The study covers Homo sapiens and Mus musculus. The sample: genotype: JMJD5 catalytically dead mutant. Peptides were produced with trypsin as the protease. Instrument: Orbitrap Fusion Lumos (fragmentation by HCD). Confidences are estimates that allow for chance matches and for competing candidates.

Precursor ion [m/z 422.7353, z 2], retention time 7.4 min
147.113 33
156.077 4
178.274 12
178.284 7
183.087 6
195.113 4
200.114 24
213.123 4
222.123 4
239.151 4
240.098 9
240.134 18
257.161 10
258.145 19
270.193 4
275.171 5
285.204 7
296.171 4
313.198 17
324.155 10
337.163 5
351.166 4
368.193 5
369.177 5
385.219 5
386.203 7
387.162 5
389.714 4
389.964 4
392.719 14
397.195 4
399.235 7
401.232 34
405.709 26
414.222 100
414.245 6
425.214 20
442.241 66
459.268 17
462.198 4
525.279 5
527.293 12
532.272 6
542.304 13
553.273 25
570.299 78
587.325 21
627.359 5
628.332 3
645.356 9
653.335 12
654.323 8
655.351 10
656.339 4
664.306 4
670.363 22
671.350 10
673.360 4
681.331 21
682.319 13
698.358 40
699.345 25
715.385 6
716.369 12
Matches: {"LDRGQQK": "moderate, 80%", "something else": "very weak, 20%"}
Peak identities: 147.11 -> y1, 257.16 -> y2-H2O, 258.15 -> y2-NH3, 275.17 -> y2, 368.19 -> b3-NH3, 385.22 -> b3, 386.20 -> y3-NH3, 414.22 -> precursor-NH3^2+, 414.25 -> a4, 425.21 -> b4-NH3, 442.24 -> b4, 542.30 -> a5, 553.27 -> b5-NH3, 570.30 -> b5, 670.36 -> a6, 681.33 -> b6-NH3, 698.36 -> b6